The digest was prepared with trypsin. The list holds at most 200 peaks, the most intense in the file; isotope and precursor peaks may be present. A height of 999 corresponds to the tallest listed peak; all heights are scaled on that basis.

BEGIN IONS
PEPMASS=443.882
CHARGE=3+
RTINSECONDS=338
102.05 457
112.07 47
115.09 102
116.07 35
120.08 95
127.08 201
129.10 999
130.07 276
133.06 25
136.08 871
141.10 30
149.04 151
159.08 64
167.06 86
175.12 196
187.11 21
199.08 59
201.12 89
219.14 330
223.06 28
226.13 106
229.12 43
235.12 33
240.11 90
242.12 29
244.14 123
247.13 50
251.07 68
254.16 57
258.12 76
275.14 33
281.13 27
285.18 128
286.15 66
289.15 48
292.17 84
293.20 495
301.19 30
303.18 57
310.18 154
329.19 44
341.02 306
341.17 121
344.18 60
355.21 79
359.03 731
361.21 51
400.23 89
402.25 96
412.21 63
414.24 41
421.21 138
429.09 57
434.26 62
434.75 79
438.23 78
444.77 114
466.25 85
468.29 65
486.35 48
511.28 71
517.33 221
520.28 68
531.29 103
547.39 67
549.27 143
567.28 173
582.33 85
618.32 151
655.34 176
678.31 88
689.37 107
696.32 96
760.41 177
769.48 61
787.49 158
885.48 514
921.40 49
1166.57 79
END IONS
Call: YKVENEEQYK, near certain, 99%
Modifications: none
Molecular formula: C59H88N14O21
Monoisotopic mass: 1328.6248 Da
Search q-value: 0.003
Neutral mass: 1328.624 Da
Order not shown by the fragments: V3-E4, Y9-K10
Explained peaks:
imm E: 102.05
imm Y: 136.08
b2-NH3: 275.14
b2: 292.17
y2: 310.18
y3-NH3: 421.21
y3: 438.23
b4: 520.28
y4-H2O: 549.27
y4: 567.28
y5-H2O: 678.31
y5: 696.32
y7-H2O: 921.40
y9: 1166.57